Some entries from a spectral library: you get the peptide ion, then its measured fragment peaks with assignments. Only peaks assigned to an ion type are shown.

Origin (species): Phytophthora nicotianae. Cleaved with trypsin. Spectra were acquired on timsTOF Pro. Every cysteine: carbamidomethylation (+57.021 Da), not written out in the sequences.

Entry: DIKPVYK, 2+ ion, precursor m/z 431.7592
201.126 : 4 = a(2)
292.166 : 2 = y(2)-H2O
310.177 : 19 = y(2)
325.226 : 6 = internal KPV
339.204 : 1 = b(3)-H2O
357.215 : 1 = b(3)
360.194 : 8 = internal PVY
409.247 : 7 = y(3)
454.269 : 5 = b(4)
488.289 : 12 = y(4)-H2O
506.300 : 100 = y(4)
525.343 : 4 = a(5)
553.337 : 15 = b(5)
634.396 : 93 = y(5)
688.407 : 4 = a(6)
698.393 : 2 = b(6)-H2O
716.401 : 8 = b(6)
747.482 : 14 = y(6)
862.509 : 39 = precursor
Assignment confidence: 99%

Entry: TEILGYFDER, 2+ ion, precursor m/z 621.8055
231.098 : 9 = b(2)
304.158 : 2 = y(2)
344.186 : 9 = b(3)
429.274 : 2 = a(4)
457.270 : 2 = b(4)
496.277 : 3 = b(5)-H2O
549.233 : 2 = y(4)-NH3
566.259 : 12 = y(4)
729.321 : 22 = y(5)
786.343 : 100 = y(6)
899.426 : 77 = y(7)
1012.510 : 36 = y(8)
1141.564 : 4 = y(9)
Assignment confidence: 99%